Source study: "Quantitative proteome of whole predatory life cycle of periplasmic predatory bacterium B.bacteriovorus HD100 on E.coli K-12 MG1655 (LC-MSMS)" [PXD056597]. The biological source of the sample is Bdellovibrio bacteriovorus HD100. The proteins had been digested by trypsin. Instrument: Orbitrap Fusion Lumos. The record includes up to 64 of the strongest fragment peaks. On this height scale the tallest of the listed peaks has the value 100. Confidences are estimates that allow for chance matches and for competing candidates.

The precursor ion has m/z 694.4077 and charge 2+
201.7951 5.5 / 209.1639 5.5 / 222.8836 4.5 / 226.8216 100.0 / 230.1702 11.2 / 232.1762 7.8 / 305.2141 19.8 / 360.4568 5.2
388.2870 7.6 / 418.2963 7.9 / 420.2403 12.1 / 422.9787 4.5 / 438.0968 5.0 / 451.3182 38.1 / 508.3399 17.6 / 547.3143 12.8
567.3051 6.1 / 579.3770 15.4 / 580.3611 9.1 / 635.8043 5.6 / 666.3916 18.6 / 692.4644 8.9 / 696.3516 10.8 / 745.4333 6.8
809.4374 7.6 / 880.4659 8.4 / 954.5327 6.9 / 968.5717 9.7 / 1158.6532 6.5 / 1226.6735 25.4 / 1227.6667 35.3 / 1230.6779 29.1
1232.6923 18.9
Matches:
#1 (tmtpro)-DFELAGK(tmtpro) (99%)
PTMs: a TMTpro tag on the N-terminus and a TMTpro tag on K7
Monoisotopic mass: 1386.8004 Da
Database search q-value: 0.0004
Protein: Phosphoglycerate kinase (pgk, P62410)
Location: 13-19
Species: Bdellovibrio bacteriovorus
Residues whose order the peaks leave open: none
Assignments:
201.7951 5.5 (?) / 209.1639 5.5 (?) / 222.8836 4.5 (?) / 226.8216 100.0 (?) / 230.1702 11.2 (?) / 232.1762 7.8 (?) / 305.2141 19.8 (intact tag) / 360.4568 5.2 (?)
388.2870 7.6 (?) / 418.2963 7.9 (?) / 420.2403 12.1 (b1) / 422.9787 4.5 (?) / 438.0968 5.0 (?) / 451.3182 38.1 (y1) / 508.3399 17.6 (y2) / 547.3143 12.8 (?)
567.3051 6.1 (b2) / 579.3770 15.4 (y3) / 580.3611 9.1 (?) / 635.8043 5.6 (?) / 666.3916 18.6 (?) / 692.4644 8.9 (y4) / 696.3516 10.8 (b3) / 745.4333 6.8 (?)
809.4374 7.6 (b4) / 880.4659 8.4 (b5) / 954.5327 6.9 (?) / 968.5717 9.7 (y6) / 1158.6532 6.5 (?) / 1226.6735 25.4 (?) / 1227.6667 35.3 (?) / 1230.6779 29.1 (?)
1232.6923 18.9 (?)